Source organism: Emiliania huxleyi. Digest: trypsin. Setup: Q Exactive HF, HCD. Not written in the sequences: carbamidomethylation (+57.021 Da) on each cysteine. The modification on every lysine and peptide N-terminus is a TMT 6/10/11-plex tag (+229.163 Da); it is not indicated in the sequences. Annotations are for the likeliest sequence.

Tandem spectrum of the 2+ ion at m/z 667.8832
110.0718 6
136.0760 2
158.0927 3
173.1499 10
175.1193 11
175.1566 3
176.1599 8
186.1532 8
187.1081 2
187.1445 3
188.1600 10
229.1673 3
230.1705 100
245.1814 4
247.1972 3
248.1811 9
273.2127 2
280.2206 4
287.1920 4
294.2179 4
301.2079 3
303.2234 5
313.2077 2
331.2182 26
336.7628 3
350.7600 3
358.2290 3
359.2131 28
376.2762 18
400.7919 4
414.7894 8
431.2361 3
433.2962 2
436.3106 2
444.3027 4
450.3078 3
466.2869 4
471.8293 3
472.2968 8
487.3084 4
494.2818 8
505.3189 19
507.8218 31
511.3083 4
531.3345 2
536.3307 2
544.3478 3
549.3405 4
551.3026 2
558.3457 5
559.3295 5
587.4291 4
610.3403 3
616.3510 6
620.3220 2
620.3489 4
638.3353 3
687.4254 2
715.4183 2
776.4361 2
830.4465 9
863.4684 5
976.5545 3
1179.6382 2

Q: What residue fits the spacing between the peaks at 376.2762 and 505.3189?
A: The step is 129.0427; glutamate (E) has residue mass 129.0426 and matches it.

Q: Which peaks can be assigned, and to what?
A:
whole tag 230.1705
a1 331.2182
b1 359.2131
y1 376.2762
a2 444.3027
b2 472.2968
y2-H2O 487.3084
y2 505.3189
a3 531.3345
b3 559.3295
b4 616.3510
y3 620.3489
a5 687.4254
b5 715.4183
y5 776.4361
b6 830.4465
y6 863.4684
y7 976.5545

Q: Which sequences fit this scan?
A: {"ELSGVDEK": "near certain"}

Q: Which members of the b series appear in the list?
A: b1, b2, b3, b4, b5 and b6.

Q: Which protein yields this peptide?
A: STI1 domain-containing protein (EMIHUDRAFT_470443, R1E5N2), residues 146 to 153; it is shared, with other genes numbering 1.

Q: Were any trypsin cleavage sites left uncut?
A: Missed sites: 0.

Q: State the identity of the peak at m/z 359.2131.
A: Peak at m/z 359.2131, assigned b1: the first residue (E), charge 1+.